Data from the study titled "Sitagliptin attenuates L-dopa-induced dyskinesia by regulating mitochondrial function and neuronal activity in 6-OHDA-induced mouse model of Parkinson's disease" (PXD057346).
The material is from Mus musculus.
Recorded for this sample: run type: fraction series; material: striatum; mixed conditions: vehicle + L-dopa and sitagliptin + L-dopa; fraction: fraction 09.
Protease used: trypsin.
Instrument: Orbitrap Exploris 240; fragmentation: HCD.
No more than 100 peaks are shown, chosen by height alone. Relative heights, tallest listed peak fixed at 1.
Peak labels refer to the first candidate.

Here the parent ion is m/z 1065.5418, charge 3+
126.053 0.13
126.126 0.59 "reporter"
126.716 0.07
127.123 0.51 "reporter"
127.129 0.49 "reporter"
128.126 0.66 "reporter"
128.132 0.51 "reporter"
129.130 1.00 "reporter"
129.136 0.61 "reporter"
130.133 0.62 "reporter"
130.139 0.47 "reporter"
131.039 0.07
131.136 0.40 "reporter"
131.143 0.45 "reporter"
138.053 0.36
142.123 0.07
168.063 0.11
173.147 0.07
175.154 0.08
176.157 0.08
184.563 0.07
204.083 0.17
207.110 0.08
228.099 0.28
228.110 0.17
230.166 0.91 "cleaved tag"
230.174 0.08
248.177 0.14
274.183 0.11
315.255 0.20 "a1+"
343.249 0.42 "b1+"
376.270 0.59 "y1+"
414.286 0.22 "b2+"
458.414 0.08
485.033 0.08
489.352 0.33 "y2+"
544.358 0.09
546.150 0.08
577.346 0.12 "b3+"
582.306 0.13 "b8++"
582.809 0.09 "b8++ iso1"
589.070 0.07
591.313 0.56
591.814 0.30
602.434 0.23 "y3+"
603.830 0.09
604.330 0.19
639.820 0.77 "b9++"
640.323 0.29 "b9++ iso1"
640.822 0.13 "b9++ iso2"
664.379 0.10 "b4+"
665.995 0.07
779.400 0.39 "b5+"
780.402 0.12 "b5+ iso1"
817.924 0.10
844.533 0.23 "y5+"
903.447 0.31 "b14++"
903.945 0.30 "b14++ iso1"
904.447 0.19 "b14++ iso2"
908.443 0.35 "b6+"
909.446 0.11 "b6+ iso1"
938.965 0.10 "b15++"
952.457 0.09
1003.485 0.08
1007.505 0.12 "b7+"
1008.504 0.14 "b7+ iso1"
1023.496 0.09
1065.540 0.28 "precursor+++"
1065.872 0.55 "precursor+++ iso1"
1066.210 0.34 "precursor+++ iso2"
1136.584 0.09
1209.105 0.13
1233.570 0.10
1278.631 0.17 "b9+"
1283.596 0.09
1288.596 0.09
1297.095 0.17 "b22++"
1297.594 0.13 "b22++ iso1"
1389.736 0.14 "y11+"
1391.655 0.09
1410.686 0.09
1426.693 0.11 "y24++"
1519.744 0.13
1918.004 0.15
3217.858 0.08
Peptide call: [+229.1629]-IAYSDEVRN[+0.9840]ELLGDAGNSSENQLIK[+229.1629]
P(correct): 0.99
PTMs: a TMT 6/10/11-plex tag on the N-terminus, deamidation on N9 and a TMT 6/10/11-plex tag on K25 | Matched intensity: 75% | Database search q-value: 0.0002 | Protein: Vesicle transport through interaction with t-SNAREs homolog 1A (Vti1a, Q5FWJ7) | Species: Mus musculus | Observed mass: 3193.604 Da | Order not shown by the fragments: E10-D14, G16-E20, N21-Q22